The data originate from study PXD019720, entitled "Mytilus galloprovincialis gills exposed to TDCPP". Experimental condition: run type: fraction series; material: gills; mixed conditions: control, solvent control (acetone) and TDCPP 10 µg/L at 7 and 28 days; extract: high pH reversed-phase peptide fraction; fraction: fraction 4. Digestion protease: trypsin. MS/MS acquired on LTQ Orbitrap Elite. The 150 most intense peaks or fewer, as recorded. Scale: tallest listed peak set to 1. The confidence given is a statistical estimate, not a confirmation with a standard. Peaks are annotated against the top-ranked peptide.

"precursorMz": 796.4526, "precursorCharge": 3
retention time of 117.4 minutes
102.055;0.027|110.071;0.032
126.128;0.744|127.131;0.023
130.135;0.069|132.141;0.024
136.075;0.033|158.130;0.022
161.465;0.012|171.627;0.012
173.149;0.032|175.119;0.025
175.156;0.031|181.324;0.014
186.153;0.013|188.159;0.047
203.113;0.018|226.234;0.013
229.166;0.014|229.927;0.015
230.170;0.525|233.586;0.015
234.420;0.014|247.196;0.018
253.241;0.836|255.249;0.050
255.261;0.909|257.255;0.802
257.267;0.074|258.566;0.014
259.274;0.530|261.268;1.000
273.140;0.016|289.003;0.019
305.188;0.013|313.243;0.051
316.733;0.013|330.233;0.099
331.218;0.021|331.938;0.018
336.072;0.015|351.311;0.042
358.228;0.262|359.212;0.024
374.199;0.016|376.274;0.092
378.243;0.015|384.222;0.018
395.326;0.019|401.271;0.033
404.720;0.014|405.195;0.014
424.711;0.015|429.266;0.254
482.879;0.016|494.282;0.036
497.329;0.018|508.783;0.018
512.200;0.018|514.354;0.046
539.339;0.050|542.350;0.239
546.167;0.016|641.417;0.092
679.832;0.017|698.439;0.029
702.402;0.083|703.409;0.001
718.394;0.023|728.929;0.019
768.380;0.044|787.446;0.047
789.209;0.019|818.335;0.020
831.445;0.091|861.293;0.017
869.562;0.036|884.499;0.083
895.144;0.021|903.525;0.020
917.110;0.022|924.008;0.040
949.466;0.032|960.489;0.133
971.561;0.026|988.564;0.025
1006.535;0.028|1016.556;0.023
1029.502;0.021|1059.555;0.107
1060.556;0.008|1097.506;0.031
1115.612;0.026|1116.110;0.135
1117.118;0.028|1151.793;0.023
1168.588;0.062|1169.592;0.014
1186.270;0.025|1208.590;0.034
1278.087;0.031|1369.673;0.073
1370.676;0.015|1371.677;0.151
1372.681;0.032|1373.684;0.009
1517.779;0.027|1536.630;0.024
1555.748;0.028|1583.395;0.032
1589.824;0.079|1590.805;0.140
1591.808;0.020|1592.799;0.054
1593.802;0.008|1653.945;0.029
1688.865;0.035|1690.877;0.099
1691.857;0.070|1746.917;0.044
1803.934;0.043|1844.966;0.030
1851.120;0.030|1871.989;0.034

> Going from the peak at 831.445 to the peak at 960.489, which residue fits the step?
Spacing 129.044 -> glutamate (E), residue mass 129.043.

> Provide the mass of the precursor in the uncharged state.
Taking the proton mass 1.00728 off the m/z and then multiplying by 3 gives 2386.336 Da.

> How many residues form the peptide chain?
Residue count: 15.

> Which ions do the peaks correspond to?
376.27 = y1 +K(tmt); 539.34 = y2 +Y; 702.40 = y3 +Y; 831.45 = y4 +E; 960.49 = y5 +E; 1059.56 = y6 +V; 1746.92 = y11; 358.23 = b1 +(tmt)-Q; 429.27 = b2 +A; 542.35 = b3 +I; 641.42 = b4 +V; 698.44 = b5 +G; 884.50 = b7 +GE; 1006.54 = b14^2; 330.23 = a1; 401.27 = a2; 514.35 = a3; 102.06 = imm. E; 136.08 = imm. Y; 230.17 = whole tag; 126.13 = tag reporter; 127.13 = tag reporter; 130.14 = tag reporter; 703.41 = y3+i; 1060.56 = y6+i

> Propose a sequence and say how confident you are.
(tmt)-QAIVGGESK(tmt)VEEYYK(tmt)
Reliability: 0.99

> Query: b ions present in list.
b1, b2, b3, b4, b5, b7 and b14.

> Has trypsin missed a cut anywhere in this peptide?
Yes, 1; the enzyme did not cut after K9.

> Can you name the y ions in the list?
y1, y2, y3, y4, y5, y6 and y11.

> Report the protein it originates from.
SCO-spondin (MGAL_10B040589, A0A8B6DPQ0), residues 1301 to 1315.